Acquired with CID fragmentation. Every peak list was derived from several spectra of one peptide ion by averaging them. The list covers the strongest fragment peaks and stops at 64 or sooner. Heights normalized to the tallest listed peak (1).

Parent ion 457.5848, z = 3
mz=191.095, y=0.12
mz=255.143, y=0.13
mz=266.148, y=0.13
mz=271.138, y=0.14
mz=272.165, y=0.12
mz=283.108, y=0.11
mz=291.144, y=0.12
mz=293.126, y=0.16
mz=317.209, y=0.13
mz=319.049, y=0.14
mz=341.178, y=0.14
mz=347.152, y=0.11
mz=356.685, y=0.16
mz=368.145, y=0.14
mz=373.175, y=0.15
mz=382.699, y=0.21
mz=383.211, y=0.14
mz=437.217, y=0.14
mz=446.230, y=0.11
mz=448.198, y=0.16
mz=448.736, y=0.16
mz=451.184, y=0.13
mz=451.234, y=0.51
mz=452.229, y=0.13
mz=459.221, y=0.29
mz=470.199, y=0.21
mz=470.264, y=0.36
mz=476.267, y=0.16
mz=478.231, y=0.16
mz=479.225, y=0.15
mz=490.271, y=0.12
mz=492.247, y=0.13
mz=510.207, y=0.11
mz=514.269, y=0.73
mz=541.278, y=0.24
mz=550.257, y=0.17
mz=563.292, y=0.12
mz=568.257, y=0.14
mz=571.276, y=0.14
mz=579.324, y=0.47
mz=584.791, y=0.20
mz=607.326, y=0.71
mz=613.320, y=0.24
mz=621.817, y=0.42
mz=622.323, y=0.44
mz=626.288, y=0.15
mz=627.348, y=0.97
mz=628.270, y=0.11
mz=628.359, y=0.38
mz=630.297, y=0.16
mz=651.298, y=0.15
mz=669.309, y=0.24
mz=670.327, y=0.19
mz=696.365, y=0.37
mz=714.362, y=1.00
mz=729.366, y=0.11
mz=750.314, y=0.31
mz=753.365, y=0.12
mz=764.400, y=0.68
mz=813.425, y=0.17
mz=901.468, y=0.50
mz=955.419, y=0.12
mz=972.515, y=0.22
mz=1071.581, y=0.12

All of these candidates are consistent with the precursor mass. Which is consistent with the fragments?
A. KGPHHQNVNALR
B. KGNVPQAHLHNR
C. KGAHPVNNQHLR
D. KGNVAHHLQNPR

KGNVAHHLQNPR, option D. Matched ions (b and y): 2 for A, 3 for B, 1 for C and 12 for D.

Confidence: 99%
Peak assignments: 255.14 (y2-NH3+) | 271.14 (internal-GNV) | 272.17 (y2+) | 382.70 (y6++) | 451.23 (y7++) | 470.26 (b5+) | 478.23 (y8-NH3++) | 514.27 (y4+) | 541.28 (b10-H2O++) | 579.32 (a6+) | 584.79 (y10-NH3++) | 607.33 (b6+) | 613.32 (y11-NH3++) | 621.82 (y11++) | 622.32 (y11++ isotope) | 627.35 (y5+) | 628.36 (y5+ isotope) | 764.40 (y6+) | 901.47 (y7+) | 972.52 (y8+) | 1071.58 (y9+)